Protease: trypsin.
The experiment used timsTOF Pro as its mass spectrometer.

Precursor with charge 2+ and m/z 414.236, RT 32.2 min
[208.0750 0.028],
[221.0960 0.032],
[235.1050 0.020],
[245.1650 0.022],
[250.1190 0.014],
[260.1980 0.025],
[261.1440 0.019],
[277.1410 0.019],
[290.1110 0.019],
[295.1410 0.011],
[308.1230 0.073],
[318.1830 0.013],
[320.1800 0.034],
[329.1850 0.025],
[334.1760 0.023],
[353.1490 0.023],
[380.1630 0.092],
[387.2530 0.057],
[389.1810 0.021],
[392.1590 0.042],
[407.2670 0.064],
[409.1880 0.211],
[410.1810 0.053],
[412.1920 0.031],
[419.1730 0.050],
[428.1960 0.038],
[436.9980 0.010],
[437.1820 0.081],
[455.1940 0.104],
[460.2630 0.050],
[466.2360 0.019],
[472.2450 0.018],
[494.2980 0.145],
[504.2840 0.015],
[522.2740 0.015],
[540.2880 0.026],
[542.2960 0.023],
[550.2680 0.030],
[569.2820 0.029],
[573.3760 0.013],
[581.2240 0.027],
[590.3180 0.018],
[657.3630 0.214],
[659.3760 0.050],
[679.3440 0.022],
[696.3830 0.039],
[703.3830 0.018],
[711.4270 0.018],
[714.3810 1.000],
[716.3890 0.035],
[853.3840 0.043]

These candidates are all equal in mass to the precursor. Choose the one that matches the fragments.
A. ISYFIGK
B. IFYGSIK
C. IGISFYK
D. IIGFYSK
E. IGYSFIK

IGYSFIK (E). Totals of matched b and y ions: 1 for A, 2 for B, 3 for C, 1 for D and 7 for E.

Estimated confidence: 99%
Marked peaks: 260.1980 is y2+, 308.1230 is int(GYS), 320.1800 is y5-H2O++, 329.1850 is y5++, 334.1760 is b3+, 407.2670 is y3+, 455.1940 is int(GYSF), 494.2980 is y4+, 550.2680 is b5-H2O+, 657.3630 is y5+, 714.3810 is y6+